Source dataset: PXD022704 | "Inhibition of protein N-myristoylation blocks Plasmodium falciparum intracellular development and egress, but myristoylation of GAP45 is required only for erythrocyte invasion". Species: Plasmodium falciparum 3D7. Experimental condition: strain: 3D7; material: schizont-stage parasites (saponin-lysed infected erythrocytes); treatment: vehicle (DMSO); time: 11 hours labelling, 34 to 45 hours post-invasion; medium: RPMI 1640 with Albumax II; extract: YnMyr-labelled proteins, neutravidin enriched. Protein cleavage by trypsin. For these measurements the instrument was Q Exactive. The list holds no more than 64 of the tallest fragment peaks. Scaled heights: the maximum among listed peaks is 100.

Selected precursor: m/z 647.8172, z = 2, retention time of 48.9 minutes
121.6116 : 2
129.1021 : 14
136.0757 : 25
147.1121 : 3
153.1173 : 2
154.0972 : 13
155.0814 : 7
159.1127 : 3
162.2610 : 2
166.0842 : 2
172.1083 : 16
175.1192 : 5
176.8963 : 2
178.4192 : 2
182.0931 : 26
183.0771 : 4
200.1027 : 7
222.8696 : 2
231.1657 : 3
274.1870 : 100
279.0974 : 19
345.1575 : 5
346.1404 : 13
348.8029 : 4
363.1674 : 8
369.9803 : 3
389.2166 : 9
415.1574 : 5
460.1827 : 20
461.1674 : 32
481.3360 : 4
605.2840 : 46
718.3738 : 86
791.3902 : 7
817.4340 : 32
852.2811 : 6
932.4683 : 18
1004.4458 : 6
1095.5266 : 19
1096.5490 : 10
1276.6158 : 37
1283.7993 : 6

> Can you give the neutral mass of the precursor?
A neutral mass of 1293.620 Da follows from (m/z − 1.00728) × 2.

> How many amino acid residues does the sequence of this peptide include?
Its length is 11 residues.

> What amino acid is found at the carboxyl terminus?
The residue is arginine (R).

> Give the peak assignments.
y1 +R (175.1192), y2 +V (274.1870), y3 +D (389.2166), y5 +TD (605.2840), y6 +L (718.3738), y7 +V (817.4340), y8 +D (932.4683), y9 +Y (1095.5266), b2 +QA (200.1027), b3 +Y (363.1674), b7 (791.3902), b2-H2O (182.0931), b2-NH3 (183.0771), b3-H2O (345.1575), b3-NH3 (346.1404), b4-H2O (460.1827), b4-NH3 (461.1674), a2 (172.1083), internal YD (279.0974), imm Y (136.0757)

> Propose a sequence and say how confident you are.
QAYDVLTDDVR, 99%

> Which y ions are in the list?
y1, y2, y3, y5, y6, y7, y8 and y9.

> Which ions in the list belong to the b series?
b2, b3 and b7.

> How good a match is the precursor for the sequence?
Taking 647.8173 as the calculated m/z, the error equals -0.2 ppm.